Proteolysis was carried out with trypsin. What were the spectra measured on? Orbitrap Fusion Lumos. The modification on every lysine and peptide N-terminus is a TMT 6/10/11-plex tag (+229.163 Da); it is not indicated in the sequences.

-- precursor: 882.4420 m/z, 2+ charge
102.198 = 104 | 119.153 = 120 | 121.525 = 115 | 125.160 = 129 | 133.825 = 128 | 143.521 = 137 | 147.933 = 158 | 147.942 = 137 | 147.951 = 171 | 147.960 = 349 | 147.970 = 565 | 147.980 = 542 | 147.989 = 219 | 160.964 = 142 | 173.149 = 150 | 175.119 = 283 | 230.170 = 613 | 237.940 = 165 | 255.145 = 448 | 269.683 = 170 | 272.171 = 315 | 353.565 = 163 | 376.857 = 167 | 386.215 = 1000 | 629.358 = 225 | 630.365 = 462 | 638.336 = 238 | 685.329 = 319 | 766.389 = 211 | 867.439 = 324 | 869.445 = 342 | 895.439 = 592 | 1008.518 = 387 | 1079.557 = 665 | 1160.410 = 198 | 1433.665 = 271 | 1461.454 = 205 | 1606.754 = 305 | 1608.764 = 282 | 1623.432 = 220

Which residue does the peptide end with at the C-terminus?
Arginine, i.e. R.

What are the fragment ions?
175.119 y1; 230.170 intact tag; 255.145 y2-NH3; 272.171 y2; 386.215 y3; 638.336 b4; 685.329 y6; 766.389 b5; 867.439 a6; 869.445 y8; 895.439 b6; 1008.518 b7; 1079.557 b8; 1433.665 y13

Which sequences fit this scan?
TGYSQELAPSDNPR (confidence 99%)

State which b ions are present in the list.
b4, b5, b6, b7 and b8.

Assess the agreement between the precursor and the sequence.
The error is +0.3 ppm, given a calculated m/z of 882.4417.